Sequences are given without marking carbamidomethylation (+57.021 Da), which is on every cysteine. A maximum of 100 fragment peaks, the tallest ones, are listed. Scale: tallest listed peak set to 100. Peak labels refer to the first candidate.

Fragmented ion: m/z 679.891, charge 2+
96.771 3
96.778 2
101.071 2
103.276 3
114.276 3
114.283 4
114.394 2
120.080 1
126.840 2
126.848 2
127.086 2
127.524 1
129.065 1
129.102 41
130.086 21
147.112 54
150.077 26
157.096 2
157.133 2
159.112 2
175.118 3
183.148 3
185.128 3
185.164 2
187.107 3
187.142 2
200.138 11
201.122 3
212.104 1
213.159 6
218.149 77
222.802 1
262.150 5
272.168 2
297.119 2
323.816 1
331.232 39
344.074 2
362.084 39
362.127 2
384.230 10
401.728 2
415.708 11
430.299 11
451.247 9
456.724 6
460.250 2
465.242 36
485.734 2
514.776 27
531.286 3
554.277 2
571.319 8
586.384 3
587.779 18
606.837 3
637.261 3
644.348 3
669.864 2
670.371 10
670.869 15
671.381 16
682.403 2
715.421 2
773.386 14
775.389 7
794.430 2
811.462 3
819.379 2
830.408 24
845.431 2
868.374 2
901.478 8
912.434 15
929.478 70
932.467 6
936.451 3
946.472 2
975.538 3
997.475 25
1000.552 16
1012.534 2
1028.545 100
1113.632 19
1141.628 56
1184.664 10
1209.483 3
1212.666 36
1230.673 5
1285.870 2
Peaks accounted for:
147.11,y1 +K
218.15,y2 +A
331.23,y3 +I
430.30,y4 +V
586.38,y6 +GV
975.54,y9 +PYE
384.23,b3 +RVQ
644.35,b5 +PY
773.39,b6 +E
830.41,b7 +G
415.71,b7^2+
929.48,b8 +V
465.24,b8^2+
1028.55,b9 +V
514.78,b9^2+
1141.63,b10 +I
571.32,b10^2+
1212.67,b11 +A
606.84,b11^2+
129.10,y1-H2O
130.09,y1-NH3
200.14,y2-H2O
201.12,y2-NH3
1184.66,y11-H2O
456.72,b8-NH3^2+
901.48,a8
1000.55,a9
1113.63,a10
671.38,prec-NH3^2+
157.10,internal-GV
157.13,internal-IA-CO
185.13,internal-IA
185.16,internal-VI-CO
213.16,internal-VI
101.07,immonium Q
Peptide: RVQPYEGVVIAK 99%
Mods: none
Chemical formula: C62H103N17O17
Intensity explained: 73%
Backbone bonds with an ion: 8 of 11
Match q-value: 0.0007
Measured neutral mass: 1357.767 Da
Peptide ends: one end was not made by the enzyme

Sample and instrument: The peptides come from proteins digested with trypsin. The instrument was Q Exactive, and the fragmentation method was HCD.